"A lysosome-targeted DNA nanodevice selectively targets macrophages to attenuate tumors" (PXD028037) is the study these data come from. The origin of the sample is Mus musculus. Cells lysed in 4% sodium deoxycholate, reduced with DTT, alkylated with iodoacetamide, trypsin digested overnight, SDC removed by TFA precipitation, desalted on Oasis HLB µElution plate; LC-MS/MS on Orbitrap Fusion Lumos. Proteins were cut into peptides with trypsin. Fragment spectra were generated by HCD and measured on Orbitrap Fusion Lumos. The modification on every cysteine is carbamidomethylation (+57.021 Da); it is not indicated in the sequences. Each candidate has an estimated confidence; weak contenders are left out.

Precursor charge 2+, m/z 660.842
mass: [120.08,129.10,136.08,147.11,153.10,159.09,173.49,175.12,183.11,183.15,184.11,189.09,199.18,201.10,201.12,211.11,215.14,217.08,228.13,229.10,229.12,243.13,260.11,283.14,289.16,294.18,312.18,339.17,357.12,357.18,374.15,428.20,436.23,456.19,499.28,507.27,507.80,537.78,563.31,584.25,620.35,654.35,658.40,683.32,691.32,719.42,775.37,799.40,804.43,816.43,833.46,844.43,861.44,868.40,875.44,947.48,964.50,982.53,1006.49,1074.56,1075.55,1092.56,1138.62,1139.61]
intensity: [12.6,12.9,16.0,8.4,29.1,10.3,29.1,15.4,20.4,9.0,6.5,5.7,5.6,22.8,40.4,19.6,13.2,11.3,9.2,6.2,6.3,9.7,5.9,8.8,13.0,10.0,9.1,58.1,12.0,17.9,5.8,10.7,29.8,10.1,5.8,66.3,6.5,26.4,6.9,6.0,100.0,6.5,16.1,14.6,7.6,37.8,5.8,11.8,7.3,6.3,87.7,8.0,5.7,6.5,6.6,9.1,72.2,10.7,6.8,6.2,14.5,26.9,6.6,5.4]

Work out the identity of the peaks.
y(1) +R 175.12
y(2) +N 289.16
y(3) +F 436.23
y(4) +A 507.27
y(5) +L 620.35
y(6) +V 719.42
y(7) +N 833.46
y(8) +M 964.50
y(9) +Q 1092.56
b(2) +EV 229.12
b(3) +Q 357.18
y(7)-NH3 816.43
y(8)-NH3 947.48
b(2)-H2O 211.11
b(3)-H2O 339.17
b(5)-H2O 584.25
b(6)-H2O 683.32
a(2) 201.12
int. VQ 228.13
int. QM 260.11
int. QMN 374.15
imm F 120.08

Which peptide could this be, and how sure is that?
* EVQMNVLAFNR | very high, 99%